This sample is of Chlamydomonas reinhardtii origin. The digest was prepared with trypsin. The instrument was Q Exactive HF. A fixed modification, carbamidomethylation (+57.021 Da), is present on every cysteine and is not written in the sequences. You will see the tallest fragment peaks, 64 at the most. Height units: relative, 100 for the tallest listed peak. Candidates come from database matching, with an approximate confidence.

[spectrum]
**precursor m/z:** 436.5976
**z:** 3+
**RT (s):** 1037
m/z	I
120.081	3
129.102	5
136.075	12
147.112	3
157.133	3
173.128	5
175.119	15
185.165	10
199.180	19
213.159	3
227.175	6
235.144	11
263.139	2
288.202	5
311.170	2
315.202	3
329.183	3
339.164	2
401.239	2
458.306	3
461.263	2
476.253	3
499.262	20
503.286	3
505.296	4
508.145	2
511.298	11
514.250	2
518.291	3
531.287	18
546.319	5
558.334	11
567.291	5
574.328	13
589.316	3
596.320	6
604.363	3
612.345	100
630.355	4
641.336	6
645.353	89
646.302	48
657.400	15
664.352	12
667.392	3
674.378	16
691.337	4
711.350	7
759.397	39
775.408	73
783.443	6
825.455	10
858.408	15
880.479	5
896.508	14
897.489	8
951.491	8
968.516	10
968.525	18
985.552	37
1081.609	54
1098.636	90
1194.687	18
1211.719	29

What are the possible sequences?
1. LLLATERPPAAR	very strong

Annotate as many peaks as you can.
175.119: y1, 199.180: a2, 227.175: b2, 476.253: y9-NH3++, 511.298: y5, 558.334: b11-H2O++, 667.392: y6, 897.489: y8, 951.491: y9-NH3, 968.525: y9, 1081.609: y10, 1194.687: y11

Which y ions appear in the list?
y1, y5, y6, y8, y9, y10 and y11.

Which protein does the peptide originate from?
SET domain-containing protein (CHLRE_08g367350v5, A0A2K3DGZ7), residues 157 to 168.

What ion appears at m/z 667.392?
Assignment for m/z 667.392: y6, i.e. the last 6 residues (RPPAAR), charge 1+.